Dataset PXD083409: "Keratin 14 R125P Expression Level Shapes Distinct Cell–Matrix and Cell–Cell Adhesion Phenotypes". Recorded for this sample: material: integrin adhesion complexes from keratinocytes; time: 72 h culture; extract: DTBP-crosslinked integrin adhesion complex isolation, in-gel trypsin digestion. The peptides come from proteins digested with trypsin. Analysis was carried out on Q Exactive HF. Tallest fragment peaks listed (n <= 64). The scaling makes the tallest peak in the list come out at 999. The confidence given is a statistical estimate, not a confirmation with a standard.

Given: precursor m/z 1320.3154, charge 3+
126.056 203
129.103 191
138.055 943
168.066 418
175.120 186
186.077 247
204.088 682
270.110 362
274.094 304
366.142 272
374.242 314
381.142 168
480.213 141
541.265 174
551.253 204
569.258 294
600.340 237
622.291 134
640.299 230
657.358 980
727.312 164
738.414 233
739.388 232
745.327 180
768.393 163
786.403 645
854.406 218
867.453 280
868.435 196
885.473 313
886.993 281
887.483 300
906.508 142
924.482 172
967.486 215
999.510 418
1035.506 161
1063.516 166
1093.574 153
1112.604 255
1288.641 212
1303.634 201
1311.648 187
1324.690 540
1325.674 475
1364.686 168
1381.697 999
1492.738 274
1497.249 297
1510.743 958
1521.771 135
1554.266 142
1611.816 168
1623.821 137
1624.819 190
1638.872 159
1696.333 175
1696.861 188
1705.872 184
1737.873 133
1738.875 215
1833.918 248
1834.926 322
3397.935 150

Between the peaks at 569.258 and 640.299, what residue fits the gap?
Delta = 71.041; match: alanine (A) (residue mass 71.037).

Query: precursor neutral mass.
3957.924 Da, i.e. (m/z − 1.00728) × 3.

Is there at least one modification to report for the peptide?
The answer is yes: oxidation on M22.

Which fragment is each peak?
374.242 → y4
600.340 → y6 +PE
657.358 → y7 +G
786.403 → y8 +E
885.473 → y9 +V
999.510 → y10 +N
1112.604 → y11 +L
1324.690 → y13 +PD
1381.697 → y14 +G
1510.743 → y15 +E
1623.821 → y16 +I
1737.873 → y17 +N
1063.516 → y21^2
569.258 → b6
640.299 → b7 +A
854.406 → b9 +VD
967.486 → b10 +L
1364.686 → b14
739.388 → b15^2 +I
1833.918 → b18 +NIE
129.103 → y1-18
768.393 → y8-18
867.453 → y9-18
868.435 → y9-17
1492.738 → y15-18
551.253 → b6-18
622.291 → b7-18
541.265 → a6
270.110 → internal GPD
1624.819 → y16 13C
1738.875 → y17 13C
1834.926 → b18 13C

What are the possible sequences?
AEGPDVAVDLPKGDINIEGPSM[Oxidation]NIEGPDLNVEGPEGGLK
Assignment confidence: confident

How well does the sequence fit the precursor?
Compared with the calculated m/z (1320.3124), the error amounts to +2.3 ppm.

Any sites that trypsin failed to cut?
1, located after K12.